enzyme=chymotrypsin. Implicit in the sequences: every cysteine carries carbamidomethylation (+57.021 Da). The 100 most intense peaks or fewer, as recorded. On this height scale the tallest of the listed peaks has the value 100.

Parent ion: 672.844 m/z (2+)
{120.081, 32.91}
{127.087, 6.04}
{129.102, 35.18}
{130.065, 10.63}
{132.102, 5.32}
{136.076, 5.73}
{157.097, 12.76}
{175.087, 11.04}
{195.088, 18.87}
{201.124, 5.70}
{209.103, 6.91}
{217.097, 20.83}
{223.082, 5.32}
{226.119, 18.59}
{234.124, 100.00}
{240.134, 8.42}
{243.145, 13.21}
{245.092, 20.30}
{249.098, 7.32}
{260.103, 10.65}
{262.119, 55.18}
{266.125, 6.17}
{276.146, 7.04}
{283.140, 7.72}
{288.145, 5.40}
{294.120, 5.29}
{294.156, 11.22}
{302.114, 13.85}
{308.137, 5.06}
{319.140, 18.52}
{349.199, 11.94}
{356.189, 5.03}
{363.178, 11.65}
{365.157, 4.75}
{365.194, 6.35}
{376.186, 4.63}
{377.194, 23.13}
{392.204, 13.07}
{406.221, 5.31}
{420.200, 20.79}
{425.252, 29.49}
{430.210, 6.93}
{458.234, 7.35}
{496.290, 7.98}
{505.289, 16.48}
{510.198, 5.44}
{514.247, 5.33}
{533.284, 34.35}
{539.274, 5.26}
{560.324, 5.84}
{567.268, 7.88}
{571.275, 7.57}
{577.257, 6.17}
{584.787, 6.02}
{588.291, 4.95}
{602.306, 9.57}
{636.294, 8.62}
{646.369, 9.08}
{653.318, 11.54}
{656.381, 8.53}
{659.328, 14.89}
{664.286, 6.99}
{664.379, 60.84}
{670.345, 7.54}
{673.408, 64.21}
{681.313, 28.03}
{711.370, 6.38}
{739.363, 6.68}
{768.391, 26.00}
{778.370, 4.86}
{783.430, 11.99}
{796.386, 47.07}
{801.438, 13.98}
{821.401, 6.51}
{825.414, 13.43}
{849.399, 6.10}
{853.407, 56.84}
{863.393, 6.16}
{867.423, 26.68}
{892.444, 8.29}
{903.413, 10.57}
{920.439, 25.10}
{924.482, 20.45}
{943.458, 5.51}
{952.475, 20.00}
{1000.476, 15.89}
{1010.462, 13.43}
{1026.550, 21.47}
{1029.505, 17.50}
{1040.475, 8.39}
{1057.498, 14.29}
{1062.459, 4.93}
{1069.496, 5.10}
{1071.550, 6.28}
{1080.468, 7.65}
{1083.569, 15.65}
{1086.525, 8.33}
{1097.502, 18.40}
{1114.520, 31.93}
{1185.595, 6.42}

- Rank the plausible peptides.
  NFGPQHPAAHGVL, near certain, 99%

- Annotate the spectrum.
  132.102 is y1 | 425.252 is y4 | 496.290 is y5 | 664.379 is y7 | 801.438 is y8 | 1026.550 is y10 | 1083.569 is y11 | 262.119 is b2 | 319.140 is b3 | 681.313 is b6 | 778.370 is b7 | 849.399 is b8 | 920.439 is b9 | 1057.498 is b10 | 1114.520 is b11 | 245.092 is b2-NH3 | 302.114 is b3-NH3 | 664.286 is b6-NH3 | 903.413 is b9-NH3 | 1040.475 is b10-NH3 | 1097.502 is b11-NH3 | 234.124 is a2 | 653.318 is a6 | 821.401 is a8 | 892.444 is a9 | 1029.505 is a10 | 1086.525 is a11 | 240.134 is internal PAA | 266.125 is internal AHG | 283.140 is internal GPQ | 294.156 is internal HGV | 363.178 is internal PQH | 365.194 is internal AHGV | 377.194 is internal HPAA | 420.200 is internal GPQH | 430.210 is internal FGPQ | 533.284 is internal PAAHGV | 602.306 is internal PQHPAA | 120.081 is immonium F

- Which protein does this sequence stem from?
  Probable NADH dehydrogenase [ubiquinone] iron-sulfur protein 2, mitochondrial (gas-1, Q93873), residues 102 to 114 (shared; other genes: 1).

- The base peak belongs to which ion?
  The annotation at m/z 234.124 is a2, which stands for the first 2 residues (NF), charge 1+, minus CO.